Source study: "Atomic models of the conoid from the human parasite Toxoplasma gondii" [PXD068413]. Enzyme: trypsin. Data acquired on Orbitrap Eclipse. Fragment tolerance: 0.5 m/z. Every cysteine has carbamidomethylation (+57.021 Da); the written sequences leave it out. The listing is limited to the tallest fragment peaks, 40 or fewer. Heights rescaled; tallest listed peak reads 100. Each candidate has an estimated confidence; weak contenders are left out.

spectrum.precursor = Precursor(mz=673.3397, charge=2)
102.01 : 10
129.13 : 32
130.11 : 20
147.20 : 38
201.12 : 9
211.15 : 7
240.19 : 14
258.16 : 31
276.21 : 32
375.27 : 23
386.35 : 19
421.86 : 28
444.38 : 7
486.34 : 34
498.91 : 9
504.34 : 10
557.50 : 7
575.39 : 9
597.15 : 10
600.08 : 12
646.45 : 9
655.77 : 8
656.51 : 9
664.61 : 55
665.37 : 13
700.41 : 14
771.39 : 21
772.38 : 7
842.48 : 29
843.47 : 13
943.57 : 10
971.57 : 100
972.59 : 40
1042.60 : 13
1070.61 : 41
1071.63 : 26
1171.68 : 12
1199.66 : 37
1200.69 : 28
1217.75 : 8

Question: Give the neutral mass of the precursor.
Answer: Using (m/z − 1.00728) × 2, the mass is 1344.665 Da.

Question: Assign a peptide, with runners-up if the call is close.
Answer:
- ARSEQQAAEVEK (99%)

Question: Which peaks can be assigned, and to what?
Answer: y1-H2O+ (129.13); y1+ (147.20); b2-NH3+ (211.15); y2-H2O+ (258.16); y2+ (276.21); y3+ (375.27); b7++ (386.35); b8++ (421.86); b4+ (444.38); b9++ or y4-H2O+ (486.34); y4+ (504.34); y5-H2O+ (557.50); y5+ (575.39); y6+ (646.45); precursor-H2O++ (664.61); b6+ (700.41); b7+ (771.39); b7+ isotope (772.38); b8+ (842.48); b8+ isotope (843.47); a9+ (943.57); b9+ (971.57); b9+ isotope (972.59); a10+ (1042.60); b10+ (1070.61); b10+ isotope (1071.63); a11+ (1171.68); b11+ (1199.66); b11+ isotope (1200.69)

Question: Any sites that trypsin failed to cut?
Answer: Cleavage did not occur after R2; the total is 1.